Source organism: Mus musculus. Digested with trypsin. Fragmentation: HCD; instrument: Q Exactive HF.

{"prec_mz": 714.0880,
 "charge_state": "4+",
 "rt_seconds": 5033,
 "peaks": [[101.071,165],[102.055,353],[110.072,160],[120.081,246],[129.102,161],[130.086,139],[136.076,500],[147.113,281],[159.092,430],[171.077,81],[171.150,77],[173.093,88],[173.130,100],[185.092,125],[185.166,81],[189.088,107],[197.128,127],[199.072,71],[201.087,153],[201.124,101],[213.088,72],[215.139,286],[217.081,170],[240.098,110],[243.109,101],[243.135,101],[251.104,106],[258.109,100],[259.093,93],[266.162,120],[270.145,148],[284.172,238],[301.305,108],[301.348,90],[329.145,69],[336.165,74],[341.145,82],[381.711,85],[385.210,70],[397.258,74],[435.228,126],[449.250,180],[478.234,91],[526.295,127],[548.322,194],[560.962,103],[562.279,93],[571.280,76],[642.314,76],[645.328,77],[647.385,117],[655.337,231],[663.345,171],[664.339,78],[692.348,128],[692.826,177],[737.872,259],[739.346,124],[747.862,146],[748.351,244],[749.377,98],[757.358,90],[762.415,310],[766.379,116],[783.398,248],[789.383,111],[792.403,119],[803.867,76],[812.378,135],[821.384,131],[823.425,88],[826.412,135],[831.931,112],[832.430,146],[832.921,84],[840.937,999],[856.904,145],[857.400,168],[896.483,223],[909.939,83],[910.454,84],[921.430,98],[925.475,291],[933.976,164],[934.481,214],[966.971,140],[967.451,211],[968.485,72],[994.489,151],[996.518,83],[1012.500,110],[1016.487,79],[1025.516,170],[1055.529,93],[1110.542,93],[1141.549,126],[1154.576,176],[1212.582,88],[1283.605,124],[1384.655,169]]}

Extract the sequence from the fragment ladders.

With m/z 714.0880 and charge 4+, the precursor has a neutral mass of 2852.323 Da.

From a start of water plus a proton (19.018), the y ions read from the C-terminal end:
y1 147.113: +128.095 = K
y2 284.172: +137.059 = H
y3 397.258: +113.086 = L/I
y4 526.295: +129.037 = E
y5 655.337: +129.042 = E
y6 783.398: +128.061 = Q
y7 896.483: +113.085 = L/I
y8 1025.516: +129.033 = E
y9 1154.576: +129.060 = E
y10 1283.605: +129.029 = E
y11 1384.655: +101.050 = T
What remains between the final y ion and the whole peptide (MH+)? 1468.68 = an unassigned stretch

We read the b series from the N-terminus, starting from a proton (1.007):
b2 197.128: +196.121 = tentatively P + V, order unknown
b4 435.228: +238.100 = tentatively H + T, order unknown
b5 548.322: +113.094 = L/I
b6 647.385: +99.063 = V
b7 762.415: +115.030 = D
b8 925.475: +163.060 = Y
b9 1012.500: +87.025 = S
b10 1141.549: +129.049 = E
b11 1212.582: +71.033 = A

From b 1212.582, y 1384.655 and the neutral mass: 257.10 = tentatively A + W, or E + Q, order unknown

That gives {196.121}{238.100}LVDYSEA{257.10}TEEELQEELHK; these steps do not settle the rest. Any L could be I.

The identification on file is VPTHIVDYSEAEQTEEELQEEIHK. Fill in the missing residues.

196.121 Da is VP, whose residues add up to 196.121.
238.100 Da is TH, whose residues add up to 238.107.
257.10 Da is EQ, whose residues add up to 257.101.
Calculated mass 2852.335 Da; observed 2852.323 Da.

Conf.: 99%
Ions assigned:
mz,ion
101.07,imm Q
102.06,imm E
110.07,imm H
129.10,y_1-H2O
130.09,y_1-NH3
136.08,imm Y
147.11,y_1
173.09,int. EA-CO
189.09,int. SE-CO
197.13,b_2
199.07,int. SE-H2O
201.09,int. EA
215.14,int. EL-CO
217.08,int. SE
240.10,int. EQ-H2O
243.14,int. EL
251.10,int. YS
258.11,int. EQ
259.09,int. EE
266.16,y_2-H2O
284.17,y_2
329.15,int. AEQ
336.17,int. PTH
381.71,b_7++
397.26,y_3
435.23,b_4
449.25,int. PTHI
526.30,y_4
548.32,b_5
562.28,b_10-H2O++
571.28,b_10++
642.31,y_10++
647.39,b_6
655.34,y_5
663.35,int. PTHIVD
692.83,y_11++
747.86,y_12-H2O++
748.35,y_12-NH3++
762.42,b_7
766.38,y_6-NH3
783.40,y_6
812.38,y_13-H2O++
821.38,y_13++
856.90,y_14++
857.40,y_14++ isotope
896.48,y_7
921.43,y_15++
925.48,b_8
994.49,b_9-H2O
1012.50,b_9
1025.52,y_8
1141.55,b_10
1154.58,y_9
1212.58,b_11
1283.61,y_10
1384.66,y_11